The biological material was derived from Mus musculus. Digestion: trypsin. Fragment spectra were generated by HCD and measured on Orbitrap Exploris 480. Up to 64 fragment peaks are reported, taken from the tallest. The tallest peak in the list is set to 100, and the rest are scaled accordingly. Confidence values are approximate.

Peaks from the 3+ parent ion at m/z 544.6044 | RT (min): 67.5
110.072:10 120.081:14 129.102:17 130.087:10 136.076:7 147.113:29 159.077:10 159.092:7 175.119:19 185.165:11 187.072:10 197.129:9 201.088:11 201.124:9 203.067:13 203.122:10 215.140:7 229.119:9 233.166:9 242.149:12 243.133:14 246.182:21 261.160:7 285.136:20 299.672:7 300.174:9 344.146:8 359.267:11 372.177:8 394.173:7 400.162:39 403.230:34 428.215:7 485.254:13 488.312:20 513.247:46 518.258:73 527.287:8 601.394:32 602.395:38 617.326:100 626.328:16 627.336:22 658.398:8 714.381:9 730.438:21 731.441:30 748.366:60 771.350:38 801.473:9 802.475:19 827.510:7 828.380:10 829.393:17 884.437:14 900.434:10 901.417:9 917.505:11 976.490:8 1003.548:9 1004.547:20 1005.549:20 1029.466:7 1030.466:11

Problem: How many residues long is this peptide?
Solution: It has 14 residues.

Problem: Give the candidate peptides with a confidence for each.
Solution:
1. LQGEVEDLMVDVER 99%

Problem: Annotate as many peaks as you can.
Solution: 175.119: y1+ | 242.149: b2+ | 344.146: int(VED) | 403.230: y3+ | 428.215: b4+ | 518.258: y4+ | 527.287: b5+ | 617.326: y5+ | 748.366: y6+ | 771.350: b7+ | 884.437: b8+
Apparently also in the isolation window: FHDIISDAEIEIVK (3+), giving 147.113: y1+ | 246.182: y2+ | 285.136: b2+ | 359.267: y3+ | 400.162: b3+ | 488.312: y4+ | 513.247: b4+ | 601.394: y5+ | 626.328: b5+ | 730.438: y6+ | 801.473: y7+